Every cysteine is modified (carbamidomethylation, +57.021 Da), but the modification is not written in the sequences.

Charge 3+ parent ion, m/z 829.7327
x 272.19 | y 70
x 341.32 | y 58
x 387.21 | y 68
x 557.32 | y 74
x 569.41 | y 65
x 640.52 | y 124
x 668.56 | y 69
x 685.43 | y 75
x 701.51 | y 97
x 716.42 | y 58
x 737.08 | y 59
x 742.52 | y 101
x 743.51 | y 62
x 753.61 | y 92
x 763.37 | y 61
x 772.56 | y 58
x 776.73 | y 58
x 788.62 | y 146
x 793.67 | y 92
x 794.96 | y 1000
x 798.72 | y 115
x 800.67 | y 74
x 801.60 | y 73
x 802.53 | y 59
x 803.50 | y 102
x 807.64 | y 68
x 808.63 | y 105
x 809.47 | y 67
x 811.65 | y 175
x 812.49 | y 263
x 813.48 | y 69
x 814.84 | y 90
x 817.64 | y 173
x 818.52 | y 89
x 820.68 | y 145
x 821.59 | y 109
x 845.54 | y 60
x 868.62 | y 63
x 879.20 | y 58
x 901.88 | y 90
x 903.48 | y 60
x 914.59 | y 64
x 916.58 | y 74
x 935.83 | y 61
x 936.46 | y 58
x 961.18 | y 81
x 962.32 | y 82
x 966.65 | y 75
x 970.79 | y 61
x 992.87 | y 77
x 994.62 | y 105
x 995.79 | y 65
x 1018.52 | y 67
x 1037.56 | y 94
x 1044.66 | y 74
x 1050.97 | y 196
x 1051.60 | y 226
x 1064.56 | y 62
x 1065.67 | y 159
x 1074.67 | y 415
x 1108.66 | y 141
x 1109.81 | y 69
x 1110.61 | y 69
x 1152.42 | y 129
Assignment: VVLDESCSFDPDDPILQGLDPR (prob. 90%)
Calculated mass: 2486.1635 Da
Precursor mass error: +5.1 ppm
Share of listed intensity explained: 19%
Backbone bonds with an ion: 9 of 21
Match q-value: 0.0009
Precursor neutral mass: 2486.176 Da
Order taken from the database: V1-C7, S8-F9, P11-I15, P21-R22
Interpreted peaks: 1050.97 -> b19(2+), 1108.66 -> b20(2+), 1152.42 -> b10, 798.72 -> y7, 994.62 -> b18(2+), 803.50 -> b7, 1037.56 -> b9, 901.88 -> b16(2+), 685.43 -> y6, 557.32 -> y5, 272.19 -> y2, 387.21 -> y3, 845.54 -> b15(2+)

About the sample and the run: The sample derives from Magallana gigas. Experimental condition: material: gill mitochondria; extract: phosphoprotein-enriched mitochondrial proteins. Proteolysis was carried out with trypsin. MS2 resolution: low (0.5 m/z tolerance).